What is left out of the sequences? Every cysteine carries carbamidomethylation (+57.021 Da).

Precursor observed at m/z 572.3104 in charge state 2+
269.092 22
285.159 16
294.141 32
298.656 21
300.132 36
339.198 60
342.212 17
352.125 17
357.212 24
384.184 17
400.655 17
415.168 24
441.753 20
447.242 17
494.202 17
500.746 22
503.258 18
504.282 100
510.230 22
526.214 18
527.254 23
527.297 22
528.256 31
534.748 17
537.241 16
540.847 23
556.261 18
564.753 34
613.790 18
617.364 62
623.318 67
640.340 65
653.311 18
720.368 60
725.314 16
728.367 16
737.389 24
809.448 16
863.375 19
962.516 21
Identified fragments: y(2) 294.141, y(4) 504.282, y(5) 617.364, b(4) 300.132, b(6) 527.254, b(7) 640.340, b(8) 737.389, b(6)-NH3 510.230, b(7)-NH3 623.318, b(8)-NH3 720.368
Shortlist:
#1 GGGQNLLPIQF - confident, 99%
Modifications: none
Precursor mass error: -1.9 ppm
Share of listed intensity explained: 44%
Cleavages seen: 5 of 10
Measured neutral mass: 1142.606 Da
Residues whose order the peaks leave open: G1-Q4, N5-L6, Q10-F11

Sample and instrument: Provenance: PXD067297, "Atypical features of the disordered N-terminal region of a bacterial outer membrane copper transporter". Sample: Caulobacter vibrioides NA1000. Recorded for this sample: strain: NA1000; medium: PYE. Enzymatic digestion was performed using trypsin. Instrument | timsTOF Pro.